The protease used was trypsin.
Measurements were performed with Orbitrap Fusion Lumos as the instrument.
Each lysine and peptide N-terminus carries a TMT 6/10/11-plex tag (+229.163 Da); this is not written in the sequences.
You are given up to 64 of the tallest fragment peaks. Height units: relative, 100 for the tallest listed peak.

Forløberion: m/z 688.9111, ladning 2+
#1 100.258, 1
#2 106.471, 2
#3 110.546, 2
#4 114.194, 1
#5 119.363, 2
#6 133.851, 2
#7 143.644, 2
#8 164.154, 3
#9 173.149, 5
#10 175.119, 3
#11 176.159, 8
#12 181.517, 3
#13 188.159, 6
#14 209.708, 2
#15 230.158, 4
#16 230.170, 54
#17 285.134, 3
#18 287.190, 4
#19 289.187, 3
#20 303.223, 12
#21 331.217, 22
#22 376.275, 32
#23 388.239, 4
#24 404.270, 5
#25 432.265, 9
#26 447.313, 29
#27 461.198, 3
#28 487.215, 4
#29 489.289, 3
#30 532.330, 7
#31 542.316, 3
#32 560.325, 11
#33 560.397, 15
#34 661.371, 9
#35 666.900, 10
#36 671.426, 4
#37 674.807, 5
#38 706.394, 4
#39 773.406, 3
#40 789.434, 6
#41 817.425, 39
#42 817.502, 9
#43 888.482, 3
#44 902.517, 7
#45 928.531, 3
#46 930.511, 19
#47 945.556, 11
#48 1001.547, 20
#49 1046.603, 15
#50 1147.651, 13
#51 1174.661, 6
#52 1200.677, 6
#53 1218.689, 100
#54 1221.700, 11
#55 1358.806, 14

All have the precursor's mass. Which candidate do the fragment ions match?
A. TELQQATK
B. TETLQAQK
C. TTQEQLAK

Candidate C. For the b and y ions, the match counts are 4 for A, 4 for B and 12 for C.

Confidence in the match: 99%
Peak assignments: 230.170: intact tag, 303.223: a1, 331.217: b1, 376.275: y1, 404.270: a2, 432.265: b2, 447.313: y2, 487.215: internal TQEQ, 532.330: a3, 542.316: b3-H2O, 560.325: b3, 560.397: y3, 671.426: y4-NH3, 789.434: a5, 817.425: b5, 817.502: y5, 902.517: a6, 928.531: y6-NH3, 930.511: b6, 945.556: y6, 1001.547: b7, 1046.603: y7